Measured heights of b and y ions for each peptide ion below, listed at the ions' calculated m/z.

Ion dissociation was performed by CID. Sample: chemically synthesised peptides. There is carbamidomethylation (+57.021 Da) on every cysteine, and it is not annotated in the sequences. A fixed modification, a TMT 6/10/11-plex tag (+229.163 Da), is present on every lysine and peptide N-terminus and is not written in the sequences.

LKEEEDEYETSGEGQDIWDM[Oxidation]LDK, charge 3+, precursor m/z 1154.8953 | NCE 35
<peaks>
pk 343.254 4 = b1
pk 376.276 21 = y1
pk 415.281 5 = b3++
pk 479.802 4 = b4++
pk 491.303 9 = y2
pk 526.768 2 = y6++
pk 544.324 5 = b5++
pk 583.310 4 = y7++
pk 601.837 58 = b6++
pk 604.387 12 = y3
pk 666.358 19 = b7++
pk 700.512 5 = b2
pk 733.363 26 = y10++
pk 747.890 25 = b8++
pk 751.422 33 = y4
pk 797.885 2 = y11++
pk 812.411 47 = b9++
pk 826.395 7 = y12++
pk 829.555 12 = b3
pk 862.935 44 = b10++
pk 866.449 35 = y5
pk 869.911 4 = y13++
pk 906.451 21 = b11++
pk 920.435 9 = y14++
pk 934.962 12 = b12++
pk 958.597 12 = b4
pk 984.957 25 = y15++
pk 999.483 95 = b13++
pk 1027.994 35 = b14++
pk 1052.528 86 = y6
pk 1066.488 4 = y16++
pk 1087.640 12 = b5
pk 1092.023 25 = b15++
pk 1131.010 11 = y17++
pk 1165.612 14 = y7
pk 1188.523 4 = y18++
pk 1202.667 21 = b6
pk 1206.079 74 = b17++
pk 1253.044 2 = y19++
pk 1280.639 21 = y8
pk 1299.118 37 = b18++
pk 1331.709 12 = b7
pk 1356.632 100 = b19++
pk 1382.087 4 = y21++
pk 1408.698 14 = y9
pk 1430.150 14 = b20++
pk 1465.719 47 = y10
pk 1486.692 16 = b21++
pk 1494.773 18 = b8
pk 1544.205 82 = b22++
pk 1594.762 7 = y11
pk 1623.815 33 = b9
pk 1651.783 14 = y12
pk 1724.863 7 = b10
pk 1738.816 12 = y13
pk 1811.895 16 = b11
pk 1839.863 14 = y14
pk 1868.917 5 = b12
pk 1997.959 7 = b13
</peaks>

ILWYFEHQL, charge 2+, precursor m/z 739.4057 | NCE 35
<peaks>
pk 260.160 2 = y2
pk 343.254 4 = b1
pk 397.219 8 = y3
pk 456.338 5 = b2
pk 526.262 2 = y4
pk 609.829 36 = b7++
pk 642.418 8 = b3
pk 673.858 100 = b8++
pk 805.481 15 = b4
pk 836.394 3 = y6
pk 952.549 15 = b5
pk 1022.473 3 = y7
pk 1081.592 50 = b6
pk 1135.557 3 = y8
pk 1218.651 17 = b7
</peaks>

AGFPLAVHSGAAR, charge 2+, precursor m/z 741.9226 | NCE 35
<peaks>
pk 301.207 11 = b1
pk 358.229 21 = b2
pk 374.215 2 = y4
pk 461.247 7 = y5
pk 489.778 8 = y10++
pk 505.297 59 = b3
pk 511.803 5 = b8++
pk 555.319 6 = b9++
pk 563.312 2 = y11++
pk 583.830 7 = b10++
pk 591.823 4 = y12++
pk 598.306 15 = y6
pk 602.350 2 = b4
pk 619.348 19 = b11++
pk 654.867 16 = b12++
pk 697.374 12 = y7
pk 715.434 21 = b5
pk 768.411 14 = y8
pk 786.471 18 = b6
pk 881.495 5 = y9
pk 885.540 23 = b7
pk 978.548 100 = y10
pk 1022.598 7 = b8
pk 1109.630 2 = b9
pk 1125.616 9 = y11
pk 1166.652 2 = b10
pk 1182.638 23 = y12
pk 1237.689 3 = b11
pk 1308.726 10 = b12
</peaks>

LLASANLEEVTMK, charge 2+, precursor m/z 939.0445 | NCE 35
<peaks>
pk 343.254 66 = b1
pk 376.276 75 = y1
pk 456.338 82 = b2
pk 507.316 34 = y2
pk 527.375 89 = b3
pk 596.826 11 = y8++
pk 608.364 100 = y3
pk 614.407 55 = b4
pk 675.860 5 = y10++
pk 685.445 48 = b5
pk 707.432 64 = y4
pk 767.921 5 = y12++
pk 799.488 57 = b6
pk 836.475 59 = y5
pk 912.572 66 = b7
pk 965.518 52 = y6
pk 1041.614 50 = b8
pk 1078.602 39 = y7
pk 1170.657 64 = b9
pk 1192.645 57 = y8
pk 1263.682 50 = y9
pk 1269.725 57 = b10
pk 1350.714 84 = y10
pk 1370.773 25 = b11
pk 1421.751 82 = y11
pk 1501.813 11 = b12
pk 1534.835 61 = y12
</peaks>

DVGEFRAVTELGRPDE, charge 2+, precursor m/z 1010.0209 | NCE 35
<peaks>
pk 345.197 4 = b1
pk 444.266 2 = b2
pk 458.722 1 = y8++
pk 573.263 1 = y5
pk 602.830 2 = b9++
pk 621.826 3 = y11++
pk 630.330 5 = b4
pk 667.351 2 = b10++
pk 686.347 8 = y6
pk 695.360 7 = y12++
pk 723.893 1 = b11++
pk 752.404 2 = b12++
pk 759.881 2 = y13++
pk 777.398 3 = b5
pk 788.392 3 = y14++
pk 815.389 5 = y7
pk 830.454 10 = b13++
pk 837.926 88 = y15++
pk 878.981 5 = b14++
pk 916.437 3 = y8
pk 933.499 3 = b6
pk 936.494 100 = b15++
pk 1015.505 1 = y9
pk 1086.543 5 = y10
pk 1204.652 1 = b9
pk 1242.644 2 = y11
pk 1333.695 6 = b10
pk 1389.712 2 = y12
pk 1503.800 1 = b12
</peaks>

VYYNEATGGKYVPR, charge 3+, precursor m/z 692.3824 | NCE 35
<peaks>
pk 272.172 7 = y2
pk 329.239 13 = b1
pk 371.240 3 = y3
pk 446.284 2 = y5++
pk 474.795 4 = y6++
pk 492.302 13 = b2
pk 503.306 7 = y7++
pk 534.303 4 = y4
pk 553.830 12 = y8++
pk 589.348 71 = y9++
pk 653.869 9 = y10++
pk 655.365 12 = b3
pk 710.891 11 = y11++
pk 769.408 16 = b4
pk 771.422 21 = b10++
pk 792.423 26 = y12++
pk 852.953 39 = b11++
pk 873.954 100 = y13++
pk 898.451 32 = b5
pk 902.488 50 = b12++
pk 948.583 3 = y6
pk 951.014 19 = b13++
pk 969.488 7 = b6
pk 1005.604 9 = y7
pk 1070.536 4 = b7
pk 1106.652 8 = y8
pk 1177.689 4 = y9
pk 1420.775 1 = y11
pk 1583.838 1 = y12
</peaks>

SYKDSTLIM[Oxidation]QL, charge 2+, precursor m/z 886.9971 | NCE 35
<peaks>
pk 407.196 9 = y3
pk 570.819 9 = b6++
pk 627.361 41 = b7++
pk 683.903 59 = b8++
pk 734.412 5 = y6
pk 757.420 41 = b9++
pk 821.444 100 = y7
pk 837.523 9 = b3
pk 952.550 45 = b4
pk 1140.630 9 = b6
pk 1253.714 18 = b7
pk 1366.798 32 = b8
pk 1513.834 5 = b9
</peaks>

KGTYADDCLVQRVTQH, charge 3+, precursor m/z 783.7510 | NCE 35
<peaks>
pk 284.135 2 = y2
pk 294.218 1 = b1++
pk 322.728 1 = b2++
pk 373.252 2 = b3++
pk 385.183 4 = y3
pk 454.784 3 = b4++
pk 490.302 6 = b5++
pk 547.816 33 = b6++
pk 570.801 10 = y9++
pk 587.428 7 = b1
pk 605.329 50 = b7++
pk 628.314 7 = y10++
pk 640.353 13 = y5
pk 644.450 4 = b2
pk 685.828 22 = y11++
pk 721.346 2 = y12++
pk 741.887 19 = b9++
pk 745.497 5 = b3
pk 768.411 31 = y6
pk 791.421 3 = b10++
pk 853.402 2 = y14++
pk 855.450 6 = b11++
pk 867.480 8 = y7
pk 881.912 2 = y15++
pk 908.561 2 = b4
pk 933.501 18 = b12++
pk 979.598 1 = b5
pk 980.564 3 = y8
pk 983.035 20 = b13++
pk 1033.559 27 = b14++
pk 1094.625 11 = b6
pk 1097.588 100 = b15++
pk 1140.594 13 = y9
pk 1209.652 12 = b7
pk 1255.621 9 = y10
pk 1370.648 2 = y11
</peaks>

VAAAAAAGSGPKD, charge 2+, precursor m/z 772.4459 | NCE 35
<peaks>
pk 329.239 8 = b1
pk 400.276 8 = b2
pk 430.737 1 = y7++
pk 471.313 16 = b3
pk 491.303 2 = y2
pk 501.775 2 = y9++
pk 537.293 1 = y10++
pk 542.350 22 = b4
pk 572.812 2 = y11++
pk 588.355 8 = y3
pk 608.330 4 = y12++
pk 613.387 26 = b5
pk 645.377 17 = y4
pk 684.424 25 = b6
pk 705.927 100 = b12++
pk 732.409 13 = y5
pk 755.461 38 = b7
pk 789.430 29 = y6
pk 812.483 10 = b8
pk 860.468 24 = y7
pk 899.515 12 = b9
pk 931.505 19 = y8
pk 956.536 7 = b10
pk 1002.542 18 = y9
pk 1053.589 1 = b11
pk 1073.579 12 = y10
pk 1144.616 11 = y11
pk 1215.653 15 = y12
</peaks>

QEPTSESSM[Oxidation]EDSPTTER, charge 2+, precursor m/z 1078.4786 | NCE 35
<peaks>
pk 358.229 6 = b1
pk 487.271 22 = b2
pk 603.310 6 = y5
pk 690.342 100 = y6
pk 805.369 6 = y7
pk 901.446 17 = b6
pk 988.478 6 = b7
pk 1255.511 6 = y11
pk 1466.615 39 = b11
pk 1669.686 11 = y15
</peaks>

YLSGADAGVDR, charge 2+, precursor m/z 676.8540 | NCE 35
<peaks>
pk 393.234 14 = b1
pk 446.236 2 = y4
pk 506.318 11 = b2
pk 517.273 100 = y5
pk 593.350 6 = b3
pk 632.300 4 = y6
pk 650.371 3 = b4
pk 703.337 1 = y7
pk 721.408 5 = b5
pk 760.358 5 = y8
pk 836.435 93 = b6
pk 847.390 13 = y9
pk 907.472 5 = b7
pk 960.474 13 = y10
pk 964.494 6 = b8
pk 1063.562 5 = b9
pk 1178.589 22 = b10
</peaks>

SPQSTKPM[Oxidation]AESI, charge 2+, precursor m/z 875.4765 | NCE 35
<peaks>
pk 317.202 24 = b1
pk 542.314 8 = b3
pk 544.329 34 = b6++
pk 592.856 3 = b7++
pk 629.346 7 = b4
pk 663.302 31 = y6
pk 666.373 19 = b8++
pk 668.853 1 = y10++
pk 701.892 25 = b9++
pk 717.379 32 = y11++
pk 730.393 14 = b5
pk 766.413 100 = b10++
pk 809.929 55 = b11++
pk 1020.560 12 = y7
pk 1087.651 69 = b6
pk 1121.607 5 = y8
pk 1208.639 11 = y9
pk 1336.698 1 = y10
pk 1433.751 35 = y11
pk 1531.819 5 = b10
</peaks>